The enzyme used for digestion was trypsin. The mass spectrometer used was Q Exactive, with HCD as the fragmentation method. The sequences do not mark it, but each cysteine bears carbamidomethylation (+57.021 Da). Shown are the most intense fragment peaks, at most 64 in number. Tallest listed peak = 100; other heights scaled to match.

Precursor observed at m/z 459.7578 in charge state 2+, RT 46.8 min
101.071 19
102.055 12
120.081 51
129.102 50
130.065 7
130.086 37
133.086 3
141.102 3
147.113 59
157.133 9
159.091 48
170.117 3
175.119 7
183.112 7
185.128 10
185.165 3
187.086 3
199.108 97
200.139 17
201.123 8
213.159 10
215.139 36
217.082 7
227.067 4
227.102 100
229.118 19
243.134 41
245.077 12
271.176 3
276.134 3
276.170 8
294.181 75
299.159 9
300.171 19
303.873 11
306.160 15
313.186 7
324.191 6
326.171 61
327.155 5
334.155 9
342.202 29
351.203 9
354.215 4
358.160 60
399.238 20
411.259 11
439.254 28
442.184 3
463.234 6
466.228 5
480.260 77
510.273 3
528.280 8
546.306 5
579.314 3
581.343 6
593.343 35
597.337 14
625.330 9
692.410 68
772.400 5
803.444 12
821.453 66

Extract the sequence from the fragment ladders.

The uncharged mass of the precursor at m/z 459.7578 (2+) is 917.501 Da.

In the y series, reading runs from the C-terminus and begins at water plus a proton (19.018):
y1 147.113: +128.095 = K
y2 294.181: +147.068 = F
y3 480.260: +186.079 = W
y4 593.343: +113.083 = L/I
y5 692.410: +99.067 = V
y6 821.453: +129.043 = E
Delta (MH+ - last y): 97.06 = P

The b ions, taken from the N-terminus, build up from a proton (1.007):
b2 227.102: +226.095 = maybe E + P; order not shown
b3 326.171: +99.069 = V
b4 439.254: +113.083 = L/I
b5 625.330: +186.076 = W
b6 772.400: +147.070 = F
From the last b ion up to MH+ less water: 128.10 = K

It matches PEVIWFK, which is 917.501 Da by calculation. The mass differences alone cannot distinguish L from I.

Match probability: 0.99
Fragment annotation: 102.055 is E immonium | 120.081 is F immonium | 129.102 is y1-18 | 130.086 is y1-17 | 147.113 is y1 | 159.091 is W immonium | 185.165 is VI-28 internal | 199.108 is a2 | 201.123 is EV-28 internal | 213.159 is VI internal | 227.102 is b2 | 229.118 is EV internal | 276.170 is y2-18 | 294.181 is y2 | 300.171 is IW internal | 306.160 is WF-28 internal | 324.191 is EVI-18 internal | 326.171 is b3 | 334.155 is WF internal | 342.202 is EVI internal | 399.238 is VIW internal | 411.259 is a4 | 439.254 is b4 | 463.234 is y3-17 | 480.260 is y3 | 528.280 is EVIW internal | 546.306 is VIWF internal | 593.343 is y4 | 597.337 is a5 | 625.330 is b5 | 692.410 is y5 | 772.400 is b6 | 803.444 is y6-18 | 821.453 is y6